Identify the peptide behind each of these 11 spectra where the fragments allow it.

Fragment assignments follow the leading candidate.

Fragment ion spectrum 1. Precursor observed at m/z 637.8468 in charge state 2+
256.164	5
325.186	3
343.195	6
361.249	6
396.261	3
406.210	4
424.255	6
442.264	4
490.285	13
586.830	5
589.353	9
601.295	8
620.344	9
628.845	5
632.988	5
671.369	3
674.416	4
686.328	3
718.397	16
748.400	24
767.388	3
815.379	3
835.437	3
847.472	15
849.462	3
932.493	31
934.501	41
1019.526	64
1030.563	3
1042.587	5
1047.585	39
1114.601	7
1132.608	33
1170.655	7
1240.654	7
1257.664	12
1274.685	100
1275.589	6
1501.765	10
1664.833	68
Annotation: b3 (256.164); b4-H2O (325.186); b4 (343.195); b5-H2O (424.255); b5 (442.264); y3 (490.285); y4 (589.353); p-H2O^2 (628.845); b7 (686.328); y5 (718.397); b8-H2O (767.388); y7 (932.493); y8 (1019.526); y9-H2O (1114.601); y9 (1132.608); p (1274.685)
Best candidate: AALSVDEVEK(hib)K (90%)
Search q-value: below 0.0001
Protein match: Eukaryotic translation initiation factor 4 gamma 1 (Eif4g1, Q6NZJ6)

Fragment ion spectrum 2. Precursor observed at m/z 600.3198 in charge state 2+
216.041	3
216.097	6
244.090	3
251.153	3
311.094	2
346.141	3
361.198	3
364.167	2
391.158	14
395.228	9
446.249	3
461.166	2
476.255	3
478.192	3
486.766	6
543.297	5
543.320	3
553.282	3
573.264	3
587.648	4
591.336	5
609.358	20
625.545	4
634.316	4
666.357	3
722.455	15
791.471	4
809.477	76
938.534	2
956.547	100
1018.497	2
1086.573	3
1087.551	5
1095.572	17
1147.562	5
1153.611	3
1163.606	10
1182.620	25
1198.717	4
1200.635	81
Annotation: a2 (216.097); b2 (244.090); b3 (391.158); y3 (395.228); b4-NH3 (461.166); b4 (478.192); y8^2 (543.297); b5-H2O (573.264); y4 (609.358); y5 (722.455); y6-H2O (791.471); y6 (809.477); y7-H2O (938.534); y7 (956.547)
Best candidate: NEFSLK(hib)TFK (90%)
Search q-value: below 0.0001

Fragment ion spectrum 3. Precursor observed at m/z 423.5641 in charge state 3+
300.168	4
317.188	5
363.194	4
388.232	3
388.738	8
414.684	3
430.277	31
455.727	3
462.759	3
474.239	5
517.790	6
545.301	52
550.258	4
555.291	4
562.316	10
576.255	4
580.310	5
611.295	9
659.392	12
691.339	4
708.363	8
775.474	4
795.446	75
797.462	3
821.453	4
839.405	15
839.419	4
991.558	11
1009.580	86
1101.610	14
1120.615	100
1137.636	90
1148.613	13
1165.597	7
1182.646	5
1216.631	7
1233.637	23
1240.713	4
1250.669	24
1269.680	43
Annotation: y3-NH3 (300.168); y4 (430.277); b3 (474.239); y5 (545.301); int. K(hib)HLD (580.310); b4 (611.295); y7 (795.446); b6 (839.405); y8-H2O (991.558); y8 (1009.580); y9-NH3 (1120.615); y9 (1137.636)
Best candidate: MQK(hib)HLDLAAR (90%)
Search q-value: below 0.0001
Protein match: Mitochondrial inner membrane protein OXA1L (Oxa1l, Q8BGA9)

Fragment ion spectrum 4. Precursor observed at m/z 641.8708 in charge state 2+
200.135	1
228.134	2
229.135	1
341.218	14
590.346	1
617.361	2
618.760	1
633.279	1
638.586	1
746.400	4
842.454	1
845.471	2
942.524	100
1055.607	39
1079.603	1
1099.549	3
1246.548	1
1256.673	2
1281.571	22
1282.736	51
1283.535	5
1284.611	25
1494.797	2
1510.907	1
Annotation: b2 (228.134); b3 (341.218); y5 (617.361); y6 (746.400); y7 (845.471); y8 (942.524); y9 (1055.607); b9 (1079.603); p (1282.736)
Best candidate: NILPVEK(hib)AQGK (80%)

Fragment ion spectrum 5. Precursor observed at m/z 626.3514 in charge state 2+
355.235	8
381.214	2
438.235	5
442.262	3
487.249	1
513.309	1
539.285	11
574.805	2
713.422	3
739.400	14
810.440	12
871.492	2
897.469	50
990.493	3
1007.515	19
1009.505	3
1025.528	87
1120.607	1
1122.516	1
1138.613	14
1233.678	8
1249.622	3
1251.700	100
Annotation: b3 (355.235); y3 (381.214); y4 (438.235); int. QSAK(lac) (487.249); b5 (513.309); y5 (539.285); b6 (713.422); y6 (739.400); y7 (810.440); b8 (871.492); y8 (897.469); y9-H2O (1007.515); y9 (1025.528); y10-H2O (1120.607); y10 (1138.613); p (1251.700)
Best candidate: IIQSAK(lac)TGSFK (90%)
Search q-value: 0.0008

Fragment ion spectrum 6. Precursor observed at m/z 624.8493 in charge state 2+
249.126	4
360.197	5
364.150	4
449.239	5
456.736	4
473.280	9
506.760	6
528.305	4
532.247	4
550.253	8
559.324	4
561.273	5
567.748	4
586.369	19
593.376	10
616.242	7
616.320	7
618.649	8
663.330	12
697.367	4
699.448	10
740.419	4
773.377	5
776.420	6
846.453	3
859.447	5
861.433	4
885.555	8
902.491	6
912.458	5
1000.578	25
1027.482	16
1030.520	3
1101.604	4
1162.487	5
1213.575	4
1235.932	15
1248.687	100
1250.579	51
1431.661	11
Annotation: b2 (249.126); y3 (360.197); b3 (364.150); y4 (473.280); int. DK(cm)IL (528.305); b4-H2O (532.247); b4 (550.253); y5 (586.369); b5 (663.330); y6 (699.448); b6 (776.420); y7 (885.555); y8 (1000.578); p (1248.687)
Best candidate: TFDK(cm)ILIANR (75%)

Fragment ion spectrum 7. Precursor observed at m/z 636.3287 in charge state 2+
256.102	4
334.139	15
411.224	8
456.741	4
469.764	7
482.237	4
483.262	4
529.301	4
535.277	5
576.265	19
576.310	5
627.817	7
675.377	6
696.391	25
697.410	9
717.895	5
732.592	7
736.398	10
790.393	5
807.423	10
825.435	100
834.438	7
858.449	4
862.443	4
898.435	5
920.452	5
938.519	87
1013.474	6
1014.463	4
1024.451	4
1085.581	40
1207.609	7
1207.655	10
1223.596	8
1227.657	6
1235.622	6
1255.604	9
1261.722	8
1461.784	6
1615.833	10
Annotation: b3 (334.139); y3 (411.224); y7^2 (469.764); b5 (576.265); p-NH3^2 (627.817); y5 (696.391); b6 (790.393); y6-H2O (807.423); y6 (825.435); y7 (938.519); y8 (1085.581)
Best candidate: DAFLEK(hib)AYTK (90%)
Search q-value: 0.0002
Protein match: 1-phosphatidylinositol 4,5-bisphosphate phosphodiesterase beta-1 (Plcb1, Q9Z1B3)

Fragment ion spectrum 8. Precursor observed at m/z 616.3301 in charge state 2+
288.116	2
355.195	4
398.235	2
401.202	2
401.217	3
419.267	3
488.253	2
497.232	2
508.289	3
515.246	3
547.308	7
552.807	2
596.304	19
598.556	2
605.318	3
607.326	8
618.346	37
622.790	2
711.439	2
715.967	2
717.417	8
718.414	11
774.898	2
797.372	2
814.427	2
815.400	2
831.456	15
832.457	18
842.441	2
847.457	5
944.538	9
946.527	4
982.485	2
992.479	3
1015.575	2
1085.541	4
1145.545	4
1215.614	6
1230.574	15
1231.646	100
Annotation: b3 (288.116); b4 (401.202); b5-H2O (497.232); y9^2 (508.289); b5 (515.246); y4 (547.308); b6-H2O (596.304); p-H2O^2 (607.326); y5 (618.346); y6 (717.417); b8-NH3 (797.372); y7-NH3 (814.427); y7 (831.456); y8 (944.538); y9 (1015.575); b10 (1085.541); p (1231.646)
Best candidate: ESAINVAEGK(hib)K (80%); alternatively ESAINVAEGKK(hib) (5%)
The doubt is over which residue is modified.
Protein match: Stomatin-like protein 2, mitochondrial (Stoml2, Q99JB2)

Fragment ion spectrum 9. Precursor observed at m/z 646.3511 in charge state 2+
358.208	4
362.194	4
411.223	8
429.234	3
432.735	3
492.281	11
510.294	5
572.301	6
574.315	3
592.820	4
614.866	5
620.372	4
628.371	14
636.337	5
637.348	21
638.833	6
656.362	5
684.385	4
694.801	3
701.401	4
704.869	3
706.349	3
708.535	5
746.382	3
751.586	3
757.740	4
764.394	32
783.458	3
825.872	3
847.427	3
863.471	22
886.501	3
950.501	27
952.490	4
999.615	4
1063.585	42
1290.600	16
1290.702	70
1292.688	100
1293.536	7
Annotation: y3-CH4SO (358.208); b4-H2O (411.223); b4 (429.234); b5-H2O (510.294); a6 (628.371); y4 (636.337); p-H2O^2 (637.348); b6 (656.362); y5 (764.394); y6 (863.471); y7-CH4SO (886.501); y7 (950.501); y8 (1063.585)
Best candidate: EVLSVQK(hib)QM(ox)K (70%); alternatively EVLSVQKQM(ox)K(hib) (20%)
The doubt is over which residue is modified.
Protein match: Ankycorbin (Rai14, Q9EP71)

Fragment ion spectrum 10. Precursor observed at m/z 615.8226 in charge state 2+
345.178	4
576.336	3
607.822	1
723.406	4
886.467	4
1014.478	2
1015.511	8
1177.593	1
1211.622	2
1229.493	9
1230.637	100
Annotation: b3 (345.178); y4 (576.336); y5 (723.406); y6 (886.467); y7 (1015.511); p (1230.637)
Best candidate: SKEYFSK(hib)QK (80%)

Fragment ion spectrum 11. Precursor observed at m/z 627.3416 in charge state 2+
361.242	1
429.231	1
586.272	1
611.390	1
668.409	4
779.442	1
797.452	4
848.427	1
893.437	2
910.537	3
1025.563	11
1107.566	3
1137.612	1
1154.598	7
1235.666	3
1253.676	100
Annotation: y2 (361.242); b5 (586.272); y4 (611.390); y5 (668.409); y6-H2O (779.442); y6 (797.452); b8 (893.437); y7 (910.537); y8 (1025.563); b9 (1107.566); y9 (1154.598); p (1253.676)
Best candidate: VEDLEGHIK(hib)K (90%)
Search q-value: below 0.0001
Protein match: Early endosome antigen 1 (Eea1, Q8BL66)

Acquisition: Sampled organism(s): Mus musculus. Proteins were proteolysed with trypsin. Instrument | timsTOF Pro. The peak lists were processed by MaxQuant, which moves fragments of known charge to their 1+ m/z.